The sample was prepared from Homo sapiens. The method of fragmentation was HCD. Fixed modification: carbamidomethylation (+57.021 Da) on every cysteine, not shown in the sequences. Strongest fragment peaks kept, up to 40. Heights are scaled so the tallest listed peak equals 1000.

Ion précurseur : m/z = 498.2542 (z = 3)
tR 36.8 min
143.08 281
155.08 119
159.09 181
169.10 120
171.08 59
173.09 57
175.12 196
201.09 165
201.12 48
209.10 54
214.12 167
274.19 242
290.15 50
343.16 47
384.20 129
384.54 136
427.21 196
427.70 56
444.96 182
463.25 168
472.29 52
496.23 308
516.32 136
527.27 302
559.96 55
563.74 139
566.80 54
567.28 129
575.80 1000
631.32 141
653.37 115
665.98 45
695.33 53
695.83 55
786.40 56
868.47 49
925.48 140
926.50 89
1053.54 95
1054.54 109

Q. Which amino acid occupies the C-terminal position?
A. That is arginine (R).

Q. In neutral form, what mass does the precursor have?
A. 1491.741 Da, i.e. (m/z − 1.00728) × 3.

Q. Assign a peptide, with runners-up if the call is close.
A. AAAEPGAGSQHLEVR [almost certain]

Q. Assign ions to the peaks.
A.
143.08,b2
155.08,internal PG
173.09,internal AE-CO
175.12,y1
201.09,internal AE
214.12,b3
274.19,y2
343.16,b4
463.25,y8++
516.32,y4
527.27,y10++
566.80,y11-H2O++
567.28,y11-NH3++
575.80,y11++
631.32,y12-H2O++
653.37,y5
868.47,y7
925.48,y8
1053.54,y10
1054.54,y10 13C

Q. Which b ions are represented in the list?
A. b2, b3 and b4.

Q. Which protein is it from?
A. DNA replication licensing factor MCM6 (MCM6, Q14566), residues 5 to 19.